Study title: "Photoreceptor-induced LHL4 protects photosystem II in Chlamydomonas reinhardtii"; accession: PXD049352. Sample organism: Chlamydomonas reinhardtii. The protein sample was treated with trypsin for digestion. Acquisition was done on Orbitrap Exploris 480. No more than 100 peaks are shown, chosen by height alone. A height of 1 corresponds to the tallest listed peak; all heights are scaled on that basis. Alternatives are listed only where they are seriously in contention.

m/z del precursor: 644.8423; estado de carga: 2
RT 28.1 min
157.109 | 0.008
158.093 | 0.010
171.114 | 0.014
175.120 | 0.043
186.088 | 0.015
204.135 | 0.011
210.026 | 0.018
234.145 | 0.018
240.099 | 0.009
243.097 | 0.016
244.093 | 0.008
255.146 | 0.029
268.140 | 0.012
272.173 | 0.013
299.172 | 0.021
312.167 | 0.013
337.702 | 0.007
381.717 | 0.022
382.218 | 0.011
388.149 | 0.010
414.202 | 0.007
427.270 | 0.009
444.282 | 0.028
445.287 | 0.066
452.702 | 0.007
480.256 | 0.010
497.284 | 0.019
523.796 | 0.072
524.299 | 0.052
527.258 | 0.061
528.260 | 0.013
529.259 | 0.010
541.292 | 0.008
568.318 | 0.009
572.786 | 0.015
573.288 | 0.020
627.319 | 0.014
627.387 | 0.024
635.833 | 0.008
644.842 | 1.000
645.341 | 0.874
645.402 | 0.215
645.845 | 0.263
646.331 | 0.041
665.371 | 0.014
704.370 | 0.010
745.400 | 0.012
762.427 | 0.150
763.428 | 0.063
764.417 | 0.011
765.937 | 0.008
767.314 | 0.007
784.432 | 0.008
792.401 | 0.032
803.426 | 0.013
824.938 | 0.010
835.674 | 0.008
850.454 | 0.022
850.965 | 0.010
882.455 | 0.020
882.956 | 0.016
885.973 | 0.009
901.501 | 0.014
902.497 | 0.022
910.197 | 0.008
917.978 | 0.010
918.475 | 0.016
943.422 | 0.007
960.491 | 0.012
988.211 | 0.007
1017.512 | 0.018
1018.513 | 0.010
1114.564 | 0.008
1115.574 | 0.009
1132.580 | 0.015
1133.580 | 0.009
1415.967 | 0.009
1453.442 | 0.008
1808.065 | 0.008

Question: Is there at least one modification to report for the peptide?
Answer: Yes: acetylation on the N-terminus.

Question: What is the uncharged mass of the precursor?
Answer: 1287.670 Da, where the mass equals 2 times (m/z − 1.00728).

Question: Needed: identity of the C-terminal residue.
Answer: Residue: arginine (R).

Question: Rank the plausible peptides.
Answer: (ac)-AEQRPPAPAGPR
Posterior probability: 0.99

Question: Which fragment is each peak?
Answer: y1 (175.120); y2 (272.173); y5 (497.284); y6 (568.318); y7 (665.371); y8 (762.427); y8^2 (381.717); y10^2 (523.796); b2 (243.097); b4 (527.258); b7 (792.401); b9 (960.491); b10 (1017.512); b11 (1114.564); y1-H2O (157.109); y1-NH3 (158.093); y2-NH3 (255.146); y3-NH3 (312.167); y4-H2O (382.218); y5-NH3 (480.256); y8-NH3 (745.400); y9-NH3 (901.501); p-H2O^2 (635.833); p^2 (644.842); y10^2 M+1 (524.299); b4 M+1 (528.260); b4 M+2 (529.259); p^2 M+1 (645.341); p^2 M+2 (645.845); y8 M+1 (763.428); b10 M+1 (1018.513); b11 M+1 (1115.574)

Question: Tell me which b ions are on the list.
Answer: b2, b4, b7, b9, b10 and b11.